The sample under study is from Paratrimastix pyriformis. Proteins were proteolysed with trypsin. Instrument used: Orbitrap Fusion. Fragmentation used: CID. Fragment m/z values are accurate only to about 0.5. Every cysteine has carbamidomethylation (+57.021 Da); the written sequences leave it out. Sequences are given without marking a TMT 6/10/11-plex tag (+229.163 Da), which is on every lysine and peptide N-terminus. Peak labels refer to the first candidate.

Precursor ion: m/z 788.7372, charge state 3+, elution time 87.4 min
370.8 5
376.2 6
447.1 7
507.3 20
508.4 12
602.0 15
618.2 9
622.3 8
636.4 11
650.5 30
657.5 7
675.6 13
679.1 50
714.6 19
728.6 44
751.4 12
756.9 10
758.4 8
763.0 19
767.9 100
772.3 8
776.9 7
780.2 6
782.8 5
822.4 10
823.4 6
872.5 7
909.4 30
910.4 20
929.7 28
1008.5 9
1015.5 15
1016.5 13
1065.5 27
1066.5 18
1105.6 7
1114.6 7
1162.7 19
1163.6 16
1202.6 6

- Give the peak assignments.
  y1 = 376.2, y2 = 507.3, y3 = 622.3, y4 = 751.4, y5 = 822.4, y6 = 909.4, y7 = 1008.5, y8 = 1065.5, y9 = 1202.6, y9^2 = 602.0, y10^2 = 675.6, b4 = 657.5, b5 = 758.4, b7 = 1015.5, b8 = 1162.7, b9^2 = 650.5, b10^2 = 679.1, b11^2 = 728.6, b12^2 = 772.3, b15^2 = 929.7, b12-H2O^2 = 763.0, p-H2O^3 = 782.8, y5 13C = 823.4, y6 13C = 910.4, y8 13C = 1066.5, b8 13C = 1163.6

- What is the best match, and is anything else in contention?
  ELNATQEFHGVSAEDMK
Probability correct: 99%